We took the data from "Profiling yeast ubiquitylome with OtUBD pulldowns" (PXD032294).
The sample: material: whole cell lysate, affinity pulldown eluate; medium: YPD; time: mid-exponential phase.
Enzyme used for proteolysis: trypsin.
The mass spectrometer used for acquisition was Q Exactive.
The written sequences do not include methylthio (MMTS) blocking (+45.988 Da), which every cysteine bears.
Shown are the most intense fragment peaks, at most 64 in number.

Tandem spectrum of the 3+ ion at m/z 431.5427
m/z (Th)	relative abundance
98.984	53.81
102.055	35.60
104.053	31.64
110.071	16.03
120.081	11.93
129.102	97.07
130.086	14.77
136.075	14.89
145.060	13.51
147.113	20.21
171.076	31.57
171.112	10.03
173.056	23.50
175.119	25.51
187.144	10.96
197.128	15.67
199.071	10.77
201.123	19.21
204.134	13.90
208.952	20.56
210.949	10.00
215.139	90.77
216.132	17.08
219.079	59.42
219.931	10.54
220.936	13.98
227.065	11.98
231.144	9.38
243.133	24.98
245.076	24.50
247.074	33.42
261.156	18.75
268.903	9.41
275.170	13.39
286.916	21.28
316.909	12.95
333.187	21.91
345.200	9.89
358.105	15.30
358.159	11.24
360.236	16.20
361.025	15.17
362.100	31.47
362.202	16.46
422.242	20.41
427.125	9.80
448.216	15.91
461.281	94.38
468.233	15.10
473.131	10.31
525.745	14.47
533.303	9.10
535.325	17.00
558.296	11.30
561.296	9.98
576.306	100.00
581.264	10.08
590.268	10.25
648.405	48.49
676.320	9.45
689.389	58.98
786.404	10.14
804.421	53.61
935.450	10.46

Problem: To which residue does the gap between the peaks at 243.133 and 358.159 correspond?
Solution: The step is 115.026; aspartate (D) has residue mass 115.027 and matches it.

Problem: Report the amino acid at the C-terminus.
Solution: That is lysine (K).

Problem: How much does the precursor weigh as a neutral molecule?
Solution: Evaluating 3 × (m/z − 1.00728) gives 1291.606 Da.

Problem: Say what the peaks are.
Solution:
ion	m/z
imm E	102.055
imm M	104.053
y1-H2O	129.102
y1-NH3	130.086
y1	147.113
a2	215.139
y4(2+)	231.144
b2	243.133
y6(2+)	345.200
b3	358.159
y3	360.236
internal DMD	362.100
y4	461.281
y8(2+)	468.233
y9(2+)	525.745
y5-H2O	558.296
y5	576.306
y10-H2O(2+)	581.264
y10(2+)	590.268
y6	689.389
y7-H2O	786.404
y7	804.421
y8	935.450

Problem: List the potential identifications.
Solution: LEDMDLDTGRK
Posterior probability: 99%

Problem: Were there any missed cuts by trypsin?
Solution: Cleavage was missed after R10, for a total of 1.

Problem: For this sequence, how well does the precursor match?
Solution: Theoretical m/z 431.5432; mass error -1.2 ppm.

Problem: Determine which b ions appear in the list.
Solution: b2 and b3.